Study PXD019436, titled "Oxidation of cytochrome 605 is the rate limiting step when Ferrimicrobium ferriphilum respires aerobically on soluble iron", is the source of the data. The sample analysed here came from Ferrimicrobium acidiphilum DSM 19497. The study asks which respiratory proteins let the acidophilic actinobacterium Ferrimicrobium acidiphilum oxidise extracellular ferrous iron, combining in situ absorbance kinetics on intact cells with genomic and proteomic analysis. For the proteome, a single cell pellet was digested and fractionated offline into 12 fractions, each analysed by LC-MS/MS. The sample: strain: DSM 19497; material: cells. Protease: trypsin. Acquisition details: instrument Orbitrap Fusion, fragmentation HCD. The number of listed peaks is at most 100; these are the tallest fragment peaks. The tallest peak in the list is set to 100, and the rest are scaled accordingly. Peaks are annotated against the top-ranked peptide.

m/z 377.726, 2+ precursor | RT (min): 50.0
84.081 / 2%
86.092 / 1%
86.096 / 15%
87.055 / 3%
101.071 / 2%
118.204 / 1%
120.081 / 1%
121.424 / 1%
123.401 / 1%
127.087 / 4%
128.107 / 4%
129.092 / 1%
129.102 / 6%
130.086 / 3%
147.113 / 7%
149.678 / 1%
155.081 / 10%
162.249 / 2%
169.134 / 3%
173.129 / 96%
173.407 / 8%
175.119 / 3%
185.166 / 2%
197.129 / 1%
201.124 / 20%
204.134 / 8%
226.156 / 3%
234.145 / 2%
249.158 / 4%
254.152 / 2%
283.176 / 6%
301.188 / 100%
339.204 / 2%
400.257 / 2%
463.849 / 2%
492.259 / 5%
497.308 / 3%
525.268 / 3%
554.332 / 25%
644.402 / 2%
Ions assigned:
  147.113 y1
  204.134 y2
  301.188 y3
  400.257 y4
  497.308 y5
  249.158 y5^2
  554.332 y6
  201.124 b2
  129.102 y1-H2O
  130.086 y1-NH3
  283.176 y3-H2O
  173.129 a2
  127.087 int GP-CO
  155.081 int GP
  169.134 int PV-CO
  197.129 int PV
  254.152 int GPV
  84.081 immonium K-NH3
  86.096 immonium L/I
Call: SLGPVPGK
Est. probability: 99%
From protein: Cytochrome bc1 complex Rieske iron-sulfur subunit (aioB, A0A0D8FXA0)
Measured neutral mass: 753.437 Da